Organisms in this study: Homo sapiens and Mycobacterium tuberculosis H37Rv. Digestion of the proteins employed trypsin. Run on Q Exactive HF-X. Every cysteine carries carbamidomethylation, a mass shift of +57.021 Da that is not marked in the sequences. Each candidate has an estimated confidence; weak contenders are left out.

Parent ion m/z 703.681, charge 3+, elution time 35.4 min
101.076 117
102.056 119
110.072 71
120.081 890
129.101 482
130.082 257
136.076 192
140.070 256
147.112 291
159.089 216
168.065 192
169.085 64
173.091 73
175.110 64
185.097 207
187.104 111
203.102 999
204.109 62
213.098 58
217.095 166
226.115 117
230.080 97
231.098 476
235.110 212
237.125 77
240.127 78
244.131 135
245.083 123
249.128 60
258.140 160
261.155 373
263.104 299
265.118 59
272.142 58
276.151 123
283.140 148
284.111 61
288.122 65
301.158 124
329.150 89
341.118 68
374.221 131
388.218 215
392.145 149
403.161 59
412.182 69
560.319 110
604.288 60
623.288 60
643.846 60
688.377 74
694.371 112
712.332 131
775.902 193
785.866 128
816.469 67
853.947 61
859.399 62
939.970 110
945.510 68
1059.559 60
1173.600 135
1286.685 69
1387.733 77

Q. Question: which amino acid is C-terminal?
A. Lysine, written K.

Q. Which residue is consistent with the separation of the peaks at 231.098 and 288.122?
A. The residue matching the gap of 57.024 is glycine (G), residue mass 57.021.

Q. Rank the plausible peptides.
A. TEGDGVYTLNNEKQWINK (prob. 0.99)

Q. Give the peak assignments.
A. 147.112 -> y1 +K, 261.155 -> y2 +N, 560.319 -> y4 +WI, 688.377 -> y5 +Q, 816.469 -> y6 +K, 945.510 -> y7 +E, 1059.559 -> y8 +N, 1173.600 -> y9 +N, 1286.685 -> y10 +L, 643.846 -> y10++, 1387.733 -> y11 +T, 694.371 -> y11++, 775.902 -> y12++ +Y, 853.947 -> y14++ +GV, 939.970 -> y16++ +GD, 231.098 -> b2 +TE, 288.122 -> b3 +G, 129.101 -> y1-H2O, 244.131 -> y2-NH3, 859.399 -> b15-H2O++, 203.102 -> a2, 102.056 -> immonium E, 136.076 -> immonium Y, 159.089 -> immonium W

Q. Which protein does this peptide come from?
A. Haptoglobin (HP, P00738, Homo sapiens), residues 119 to 136.

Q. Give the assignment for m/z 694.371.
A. The peak at m/z 694.371 is the ion y11++, which here means the last 11 residues (TLNNEKQWINK), charge 2+.

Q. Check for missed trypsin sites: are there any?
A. 1 left uncut: after K13.

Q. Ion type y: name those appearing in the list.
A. y1, y2, y4, y5, y6, y7, y8, y9, y10, y11, y12, y14 and y16.